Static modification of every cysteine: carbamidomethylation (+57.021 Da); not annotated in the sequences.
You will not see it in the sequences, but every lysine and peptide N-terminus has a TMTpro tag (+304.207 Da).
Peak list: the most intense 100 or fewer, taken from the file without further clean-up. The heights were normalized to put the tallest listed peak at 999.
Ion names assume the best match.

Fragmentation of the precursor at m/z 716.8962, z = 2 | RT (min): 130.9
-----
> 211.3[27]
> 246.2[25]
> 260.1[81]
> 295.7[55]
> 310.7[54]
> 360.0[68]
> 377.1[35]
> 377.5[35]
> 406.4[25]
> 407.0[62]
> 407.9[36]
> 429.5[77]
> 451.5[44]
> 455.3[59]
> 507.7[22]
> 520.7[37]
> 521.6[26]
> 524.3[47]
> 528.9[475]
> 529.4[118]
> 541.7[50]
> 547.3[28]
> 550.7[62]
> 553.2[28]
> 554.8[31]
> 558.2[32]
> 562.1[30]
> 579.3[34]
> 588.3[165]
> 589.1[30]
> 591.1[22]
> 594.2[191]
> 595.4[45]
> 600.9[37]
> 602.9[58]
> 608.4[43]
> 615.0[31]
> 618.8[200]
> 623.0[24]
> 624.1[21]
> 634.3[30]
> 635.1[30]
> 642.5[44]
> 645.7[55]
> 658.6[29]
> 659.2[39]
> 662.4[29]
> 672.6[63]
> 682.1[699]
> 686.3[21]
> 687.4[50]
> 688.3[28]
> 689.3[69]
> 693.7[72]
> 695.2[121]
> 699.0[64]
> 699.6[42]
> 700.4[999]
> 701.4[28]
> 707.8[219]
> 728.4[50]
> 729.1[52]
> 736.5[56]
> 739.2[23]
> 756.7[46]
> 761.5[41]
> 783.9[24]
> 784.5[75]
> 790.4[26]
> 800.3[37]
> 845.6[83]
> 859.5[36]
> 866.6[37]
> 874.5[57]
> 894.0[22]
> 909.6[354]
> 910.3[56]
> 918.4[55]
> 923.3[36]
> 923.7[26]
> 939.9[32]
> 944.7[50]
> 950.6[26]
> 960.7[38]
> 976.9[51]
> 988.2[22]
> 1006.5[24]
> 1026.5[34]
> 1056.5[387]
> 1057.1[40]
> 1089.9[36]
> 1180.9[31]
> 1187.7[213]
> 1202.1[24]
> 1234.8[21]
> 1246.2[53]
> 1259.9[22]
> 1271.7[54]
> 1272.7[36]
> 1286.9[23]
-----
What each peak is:
- y2 +QV, 246.2
- y3 +M, 377.1
- y4 +F, 524.3
- y5 +Y, 687.4
- y7 +TG, 845.6
- b3 +ALV, 588.3
- b4 +T, 689.3
- b6 +GY, 909.6
- b7 +F, 1056.5
- b8 +M, 1187.7
- b5-H2O, 728.4
- p-H2O++, 707.8
- y5 isotope, 688.3
Likeliest peptide: ALVTGYFMQV
Conf.: secure
PTMs: only the fixed ones
Elemental formula: C61[13C]7H106N12[15N]2O17S
Calculated monoisotopic mass: 1431.7757 Da
Precursor mass error: +1.5 ppm
Explained intensity: 22%
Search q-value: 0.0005
Species: Mus musculus

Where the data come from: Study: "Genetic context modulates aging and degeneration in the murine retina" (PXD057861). Organism: Mus musculus. The sample: material: retina; mixed conditions: nine mouse strains at 4, 12 and 18 months, both sexes, plus pooled carrier channel. The digestion used trypsin. The measurements used Orbitrap Eclipse as the mass spectrometer and CID for fragmentation. Fragment m/z values are accurate only to about 0.5.